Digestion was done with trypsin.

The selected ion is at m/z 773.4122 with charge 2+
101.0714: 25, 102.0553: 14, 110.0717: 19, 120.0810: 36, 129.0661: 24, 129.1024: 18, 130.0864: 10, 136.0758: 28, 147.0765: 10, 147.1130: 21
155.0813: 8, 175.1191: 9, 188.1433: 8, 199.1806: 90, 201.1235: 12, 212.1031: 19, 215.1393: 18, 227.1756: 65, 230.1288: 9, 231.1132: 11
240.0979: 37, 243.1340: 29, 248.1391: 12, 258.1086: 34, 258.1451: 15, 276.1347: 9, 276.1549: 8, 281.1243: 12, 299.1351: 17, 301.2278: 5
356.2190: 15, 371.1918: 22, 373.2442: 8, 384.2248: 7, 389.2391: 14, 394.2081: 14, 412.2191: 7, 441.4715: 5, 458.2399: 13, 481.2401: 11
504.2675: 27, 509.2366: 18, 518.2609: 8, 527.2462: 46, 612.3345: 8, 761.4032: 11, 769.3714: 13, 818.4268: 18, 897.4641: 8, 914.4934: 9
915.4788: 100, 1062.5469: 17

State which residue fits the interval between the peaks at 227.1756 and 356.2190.
It works out to 129.0434, which fits glutamate (E) (residue mass 129.0426).

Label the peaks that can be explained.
[(147.1130, "y1"), (276.1549, "y2"), (389.2391, "y3"), (504.2675, "y4"), (761.4032, "y7"), (818.4268, "y8"), (915.4788, "y9"), (458.2399, "y9++"), (1062.5469, "y10"), (227.1756, "b2"), (356.2190, "b3"), (129.1024, "y1-H2O"), (130.0864, "y1-NH3"), (258.1451, "y2-H2O"), (897.4641, "y9-H2O"), (199.1806, "a2"), (155.0813, "int PG"), (201.1235, "int SI"), (212.1031, "int PGG"), (215.1393, "int LE-CO"), (240.0979, "int EQ-H2O"), (243.1340, "int LE"), (248.1391, "int QF-CO"), (258.1086, "int EQ"), (276.1347, "int QF"), (299.1351, "int PGGS"), (371.1918, "int LEQ"), (412.2191, "int PGGSI"), (518.2609, "int LEQF"), (527.2462, "int PGGSID"), (101.0714, "imm(Q)"), (102.0553, "imm(E)"), (120.0810, "imm(F)")]

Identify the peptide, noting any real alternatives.
ILEQFPGGSIDLQ(+0.98)K
ID confidence: 0.99

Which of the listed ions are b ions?
b2 and b3.

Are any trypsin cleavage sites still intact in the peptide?
None present.

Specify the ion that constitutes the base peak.
You are looking at y9 at m/z 915.4788, which corresponds to the last 9 residues (PGGSIDLQK), charge 1+.